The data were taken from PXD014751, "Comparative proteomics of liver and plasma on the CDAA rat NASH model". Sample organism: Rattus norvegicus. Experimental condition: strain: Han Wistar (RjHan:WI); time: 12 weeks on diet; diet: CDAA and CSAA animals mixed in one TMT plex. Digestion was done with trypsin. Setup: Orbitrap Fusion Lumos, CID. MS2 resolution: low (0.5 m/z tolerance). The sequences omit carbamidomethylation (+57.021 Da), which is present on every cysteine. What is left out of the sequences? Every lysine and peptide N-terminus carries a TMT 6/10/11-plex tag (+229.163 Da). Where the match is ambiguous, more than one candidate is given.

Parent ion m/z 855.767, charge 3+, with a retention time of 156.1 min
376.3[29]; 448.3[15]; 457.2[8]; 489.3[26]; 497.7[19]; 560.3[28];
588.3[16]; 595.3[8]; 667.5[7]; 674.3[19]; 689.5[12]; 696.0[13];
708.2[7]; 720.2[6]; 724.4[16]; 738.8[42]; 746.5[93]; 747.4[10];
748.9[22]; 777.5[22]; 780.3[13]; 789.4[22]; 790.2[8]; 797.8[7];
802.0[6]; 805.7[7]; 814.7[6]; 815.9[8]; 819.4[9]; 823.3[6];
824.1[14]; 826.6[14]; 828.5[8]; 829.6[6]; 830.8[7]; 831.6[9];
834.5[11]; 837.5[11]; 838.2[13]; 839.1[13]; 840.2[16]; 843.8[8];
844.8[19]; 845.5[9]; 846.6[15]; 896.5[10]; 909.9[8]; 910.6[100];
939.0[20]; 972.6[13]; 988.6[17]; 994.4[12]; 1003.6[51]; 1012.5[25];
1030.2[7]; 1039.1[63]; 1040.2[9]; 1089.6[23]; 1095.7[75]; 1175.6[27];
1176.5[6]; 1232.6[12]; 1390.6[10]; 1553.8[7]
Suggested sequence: HIDCASVYGN[Deamidated]ETEIGEALK
ID confidence: 98%
PTMs: deamidation on N10
Molecular formula: C105[13C]8H179N25[15N]2O38S
Monoisotopic mass: 2564.2834 Da
Intensity explained: 69%
Bond coverage: 13 of 18
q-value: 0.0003
Protein: Aldo-keto reductase family 1 member A1 (Akr1a1, P51635)
Location: 43-61
Explained peaks: 376.3 y1; 457.2 b6++; 489.3 y2; 560.3 y3; 588.3 b8++; 595.3 b3; 667.5 y10++; 674.3 b10++; 689.5 y4; 696.0 y11++; 738.8 b11++; 746.5 y5; 747.4 y5 isotope; 777.5 y12++; 780.3 b12-H2O++; 789.4 b12++; 910.6 b14++; 939.0 b15++; 988.6 y7; 994.4 b16-H2O++ or b7-H2O; 1003.6 b16++; 1012.5 b7; 1039.1 b17++; 1089.6 y8; 1095.7 b18++; 1175.6 b8; 1176.5 b8 isotope; 1232.6 b9; 1390.6 y11; 1553.8 y12